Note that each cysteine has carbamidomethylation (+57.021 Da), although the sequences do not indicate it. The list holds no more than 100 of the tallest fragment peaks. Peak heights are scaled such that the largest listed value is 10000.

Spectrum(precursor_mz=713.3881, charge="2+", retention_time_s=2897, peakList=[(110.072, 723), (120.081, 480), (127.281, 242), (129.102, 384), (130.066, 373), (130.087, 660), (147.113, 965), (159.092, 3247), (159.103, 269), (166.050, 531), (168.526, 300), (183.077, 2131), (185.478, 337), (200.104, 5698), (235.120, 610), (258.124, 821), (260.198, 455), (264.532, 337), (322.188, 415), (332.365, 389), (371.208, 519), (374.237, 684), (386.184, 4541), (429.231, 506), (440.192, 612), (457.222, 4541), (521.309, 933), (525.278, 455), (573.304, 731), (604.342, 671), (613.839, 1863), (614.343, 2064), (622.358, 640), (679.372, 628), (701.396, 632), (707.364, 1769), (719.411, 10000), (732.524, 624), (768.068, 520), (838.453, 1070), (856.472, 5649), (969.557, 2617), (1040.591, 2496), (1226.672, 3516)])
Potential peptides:
  AQWAIHPTFNLK: 99%
Mods: none
Matched intensity: 93%
Backbone bonds with an ion: 10 of 11
Taxon: Homo sapiens
Ion assignments:
719.411	y6
200.104	b2
856.472	y7
386.184	b3
457.222	b4
1226.672	y10
159.092	imm(W)
969.557	y8
1040.591	y9
183.077	b2-NH3
614.343	y10++ 13C
613.839	y10++
707.364	b6
838.453	y7-H2O
147.113	y1
521.309	y4
258.124	int WA
573.304	int PTFNL
110.072	imm(H)
374.237	y3
604.342	y5-H2O
130.087	y1-NH3
622.358	y5
701.396	y6-H2O
679.372	a6
440.192	b4-NH3
235.120	int HP
371.208	int WAI
120.081	imm(F)
260.198	y2
322.188	int AIH
129.102	y1-H2O

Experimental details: The sample originates from Homo sapiens. Precursors were fragmented using HCD.